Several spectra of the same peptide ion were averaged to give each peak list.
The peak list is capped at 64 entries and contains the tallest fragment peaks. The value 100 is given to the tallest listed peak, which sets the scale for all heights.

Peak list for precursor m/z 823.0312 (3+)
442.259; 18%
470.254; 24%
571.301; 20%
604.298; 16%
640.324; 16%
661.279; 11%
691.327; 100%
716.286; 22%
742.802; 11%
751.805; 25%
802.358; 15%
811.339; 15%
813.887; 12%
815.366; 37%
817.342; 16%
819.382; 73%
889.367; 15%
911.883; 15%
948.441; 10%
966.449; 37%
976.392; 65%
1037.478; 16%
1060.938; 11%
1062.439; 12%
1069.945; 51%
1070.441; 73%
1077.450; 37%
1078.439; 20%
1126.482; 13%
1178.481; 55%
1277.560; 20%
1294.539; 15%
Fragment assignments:
604.298: y(5)
691.327: y(6)
819.382: y(7)
966.449: y(8)
1037.478: y(9)
911.883: y(16)++
1069.945: y(19)++
1126.482: y(20)++
802.358: y(7)-NH3
948.441: y(8)-H2O
1060.938: y(19)-H2O++
817.342: p-NH3+++
1070.441: y(19)++ isotope
Sequence: AGSIGQMSEHSTDEAFQSSNLDR
Reliability: very likely
Not ruled out: -
Chemical formula: C99H155N31O41S
Theoretical neutral mass: 2466.0717 Da
Backbone bonds with an ion: 8 of 22
Residues the ladder does not order: A1-S3, G5-M7, S8-E14, S19-R23

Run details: The sample was taken from Zea mays. MS/MS fragmentation: CID.